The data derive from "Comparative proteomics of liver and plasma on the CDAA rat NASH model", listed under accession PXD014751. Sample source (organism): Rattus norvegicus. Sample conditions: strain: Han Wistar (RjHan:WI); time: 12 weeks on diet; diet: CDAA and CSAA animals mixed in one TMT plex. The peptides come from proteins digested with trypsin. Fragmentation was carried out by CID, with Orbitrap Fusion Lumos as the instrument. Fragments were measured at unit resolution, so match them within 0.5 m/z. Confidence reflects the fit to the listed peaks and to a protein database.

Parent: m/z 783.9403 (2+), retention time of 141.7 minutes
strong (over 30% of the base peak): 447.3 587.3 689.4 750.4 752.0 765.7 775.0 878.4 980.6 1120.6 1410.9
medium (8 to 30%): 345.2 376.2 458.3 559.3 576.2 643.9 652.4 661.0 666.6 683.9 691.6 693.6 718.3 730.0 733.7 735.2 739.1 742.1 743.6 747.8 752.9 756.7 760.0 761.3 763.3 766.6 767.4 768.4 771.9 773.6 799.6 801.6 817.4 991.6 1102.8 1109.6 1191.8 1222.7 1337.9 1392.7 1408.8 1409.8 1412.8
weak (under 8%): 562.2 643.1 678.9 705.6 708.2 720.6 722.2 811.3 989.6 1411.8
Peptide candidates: {"(+229.16)-DLEYQLEAK(+229.16)": "99%"}
Modifications: a TMT 6/10/11-plex tag on the N-terminus and a TMT 6/10/11-plex tag on K9; Molecular formula: C65[13C]8H117N13[15N]2O22; Monoisotopic mass: 1565.8707 Da; Intensity explained: 45%; Backbone bonds with an ion: 8 of 8; Protein: Cingulin-like 1 (Cgnl1, A0ABK0LKA5); Residues: 1037-1045; Taxon: Rattus norvegicus; Precursor neutral mass: 1565.866 Da
Fragment matches: 345.2 [b1], 376.2 [y1], 447.3 [y2], 458.3 [b2], 559.3 [a3 or y3-NH3], 576.2 [y3], 587.3 [b3], 689.4 [y4], 750.4 [b4], 775.0 [precursor-H2O²⁺], 817.4 [y5], 878.4 [b5], 980.6 [y6], 991.6 [b6], 1109.6 [y7], 1120.6 [b7], 1191.8 [b8], 1222.7 [y8]